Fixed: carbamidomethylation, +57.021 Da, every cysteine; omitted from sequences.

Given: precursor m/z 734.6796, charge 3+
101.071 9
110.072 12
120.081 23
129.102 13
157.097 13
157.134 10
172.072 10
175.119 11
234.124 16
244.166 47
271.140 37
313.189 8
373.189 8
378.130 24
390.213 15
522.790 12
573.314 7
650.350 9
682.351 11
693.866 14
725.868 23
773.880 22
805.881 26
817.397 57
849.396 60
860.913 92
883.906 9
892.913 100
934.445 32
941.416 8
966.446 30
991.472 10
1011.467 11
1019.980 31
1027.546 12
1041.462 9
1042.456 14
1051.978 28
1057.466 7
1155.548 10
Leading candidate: VGNFSSCSAM[Oxidation]TPQNLNRFR
Certainty: 0.99
Elemental formula: C91H144N30O30S2 | Monoisotopic mass: 2201.0106 Da | Explained intensity: 77% | Cleavages seen: 11 of 18 | Protein match: Keratin, type II cuticular Hb4 (KRT84, Q9NSB2) | Protein positions: 14-32 | Protein's organism: Homo sapiens | Precursor neutral mass: 2201.017 Da | Order taken from the database: A9-M10, P12-F18
Ion assignments:
- Imm-Q, 101.071
- Imm-F, 120.081
- a2, 129.102
- b2, 157.097
- internal GN, 172.072
- y1, 175.119
- b3, 271.140
- y8(2+), 522.790
- y9(2+), 573.314
- y11-CH4SO(2+), 650.350
- y11(2+), 682.351
- y12-CH4SO(2+), 693.866
- y12(2+), 725.868
- y13-CH4SO(2+), 773.880
- y13(2+), 805.881
- y14-CH4SO(2+), 817.397
- y14(2+), 849.396
- y15-CH4SO(2+), 860.913
- y15-H2O(2+), 883.906
- y15(2+), 892.913
- y16-CH4SO(2+), 934.445
- y16(2+), 966.446
- y18-CH4SO(2+), 1019.980
- y8-NH3, 1027.546
- y18(2+), 1051.978

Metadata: Source species: Homo sapiens. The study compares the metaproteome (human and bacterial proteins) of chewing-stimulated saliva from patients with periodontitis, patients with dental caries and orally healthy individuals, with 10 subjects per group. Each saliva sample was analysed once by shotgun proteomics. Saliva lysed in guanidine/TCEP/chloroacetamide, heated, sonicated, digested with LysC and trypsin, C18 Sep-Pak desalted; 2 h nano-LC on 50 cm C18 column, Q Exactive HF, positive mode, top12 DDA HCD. Digestion protease: trypsin. Ions fragmented via HCD.